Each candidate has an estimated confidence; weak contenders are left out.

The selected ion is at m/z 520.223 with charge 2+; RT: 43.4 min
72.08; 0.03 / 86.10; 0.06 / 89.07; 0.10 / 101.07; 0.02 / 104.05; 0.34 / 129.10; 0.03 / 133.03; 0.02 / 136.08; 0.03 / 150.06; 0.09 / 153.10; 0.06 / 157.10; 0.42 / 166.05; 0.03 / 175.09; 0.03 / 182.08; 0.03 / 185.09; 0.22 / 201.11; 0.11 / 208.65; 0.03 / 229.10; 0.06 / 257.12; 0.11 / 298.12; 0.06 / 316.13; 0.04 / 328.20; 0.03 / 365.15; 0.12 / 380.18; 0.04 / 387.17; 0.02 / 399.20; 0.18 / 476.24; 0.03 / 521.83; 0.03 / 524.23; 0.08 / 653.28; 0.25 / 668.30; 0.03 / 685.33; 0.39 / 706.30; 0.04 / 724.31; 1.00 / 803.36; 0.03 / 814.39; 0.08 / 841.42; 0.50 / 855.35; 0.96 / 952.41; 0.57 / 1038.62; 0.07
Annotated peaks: 104.05 = M immonium | 150.06 = y1 | 157.10 = a2 | 185.09 = b2 | 201.11 = PM-CO internal | 229.10 = PM internal | 298.12 = b3-H2O | 316.13 = b3 | 380.18 = b7++ | 387.17 = b4 | 524.23 = y4 | 653.28 = y5 | 706.30 = y6-H2O | 724.31 = y6 | 855.35 = y7 | 952.41 = y8
Sequence: SPMAERSMM
ID confidence: almost certain, 99%
Modifications: none | Intensity explained: 68% | Bond coverage: 7 of 8 | Organism: Homo sapiens

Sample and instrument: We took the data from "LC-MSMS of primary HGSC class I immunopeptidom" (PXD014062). Source species: Homo sapiens. Sample conditions: material: ovarian tumor tissue; clinical group: high-grade serous ovarian carcinoma; extract: MHC class I immunoprecipitated peptides (W6/32). Enzyme field: none; sample not digested. Instrument: Q Exactive HF.